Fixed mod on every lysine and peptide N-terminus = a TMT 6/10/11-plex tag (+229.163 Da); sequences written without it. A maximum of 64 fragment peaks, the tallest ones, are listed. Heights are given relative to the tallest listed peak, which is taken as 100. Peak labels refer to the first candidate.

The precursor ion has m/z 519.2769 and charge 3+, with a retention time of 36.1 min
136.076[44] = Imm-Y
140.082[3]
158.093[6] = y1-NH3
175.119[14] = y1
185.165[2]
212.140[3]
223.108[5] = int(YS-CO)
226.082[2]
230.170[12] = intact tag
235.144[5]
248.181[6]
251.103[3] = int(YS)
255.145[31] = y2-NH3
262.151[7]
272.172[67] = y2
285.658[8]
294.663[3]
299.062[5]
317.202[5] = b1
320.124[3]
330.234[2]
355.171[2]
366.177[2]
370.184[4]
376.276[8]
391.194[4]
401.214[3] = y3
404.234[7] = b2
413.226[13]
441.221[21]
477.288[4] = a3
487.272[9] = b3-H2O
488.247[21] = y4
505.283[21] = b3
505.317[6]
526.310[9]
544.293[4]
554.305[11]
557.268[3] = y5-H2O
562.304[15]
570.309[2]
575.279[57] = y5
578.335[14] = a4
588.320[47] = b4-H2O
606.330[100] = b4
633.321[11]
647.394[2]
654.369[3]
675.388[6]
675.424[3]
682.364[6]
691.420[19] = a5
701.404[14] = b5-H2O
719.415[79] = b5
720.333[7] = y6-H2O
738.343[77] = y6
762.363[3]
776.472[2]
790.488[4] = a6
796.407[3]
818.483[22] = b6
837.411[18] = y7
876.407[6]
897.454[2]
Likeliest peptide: SSTTLVYSSEPR (high, 99%)
Modifications: only the fixed ones
Calculated monoisotopic mass: 1554.8092 Da
Precursor error: -0.2 ppm
Intensity explained: 78%
Backbone bonds with an ion: 11 of 11
Neutral mass: 1554.809 Da

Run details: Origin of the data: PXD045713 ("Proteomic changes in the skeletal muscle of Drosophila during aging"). The specimen is from Drosophila melanogaster. Recorded for this sample: run type: fraction series; strain: w1118; material: thorax (skeletal muscle), male; mixed conditions: age 1 week and 8 weeks; fraction: 14. The protease here was trypsin. Spectra were acquired by HCD fragmentation; the instrument was Orbitrap Fusion.